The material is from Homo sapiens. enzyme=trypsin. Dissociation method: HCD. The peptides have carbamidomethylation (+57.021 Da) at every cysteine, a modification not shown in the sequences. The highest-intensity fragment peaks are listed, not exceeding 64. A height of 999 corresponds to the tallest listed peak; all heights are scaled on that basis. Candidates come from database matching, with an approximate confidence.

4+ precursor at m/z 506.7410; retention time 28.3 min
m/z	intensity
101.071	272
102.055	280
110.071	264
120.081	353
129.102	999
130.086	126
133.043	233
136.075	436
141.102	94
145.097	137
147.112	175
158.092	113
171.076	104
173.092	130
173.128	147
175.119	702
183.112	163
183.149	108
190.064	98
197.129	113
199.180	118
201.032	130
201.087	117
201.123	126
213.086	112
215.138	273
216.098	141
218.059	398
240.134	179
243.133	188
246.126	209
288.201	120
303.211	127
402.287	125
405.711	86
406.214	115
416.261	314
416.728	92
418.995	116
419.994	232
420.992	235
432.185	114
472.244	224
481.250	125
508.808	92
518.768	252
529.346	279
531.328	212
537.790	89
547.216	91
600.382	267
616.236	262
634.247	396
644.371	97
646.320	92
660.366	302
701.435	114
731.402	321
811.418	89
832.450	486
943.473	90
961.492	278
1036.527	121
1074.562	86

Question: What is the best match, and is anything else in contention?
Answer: (carb)-KMEDSVGCLETAEEVKR
Est. probability: 99%
Runners-up: none

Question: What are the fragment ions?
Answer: [(102.055, "imm. E"), (133.043, "imm. C(cam)"), (158.092, "y1-NH3"), (175.119, "y1"), (303.211, "y2"), (416.728, "y7^2+"), (432.185, "b3"), (472.244, "y8-H2O^2+"), (481.250, "y8^2+"), (531.328, "y4"), (537.790, "y9^2+"), (547.216, "b4"), (616.236, "b5-H2O"), (634.247, "b5"), (646.320, "y11^2+"), (660.366, "y5"), (731.402, "y6"), (832.450, "y7"), (943.473, "y8-H2O"), (961.492, "y8")]

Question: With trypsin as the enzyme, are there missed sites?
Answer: The peptide has 2, after K1 and K16.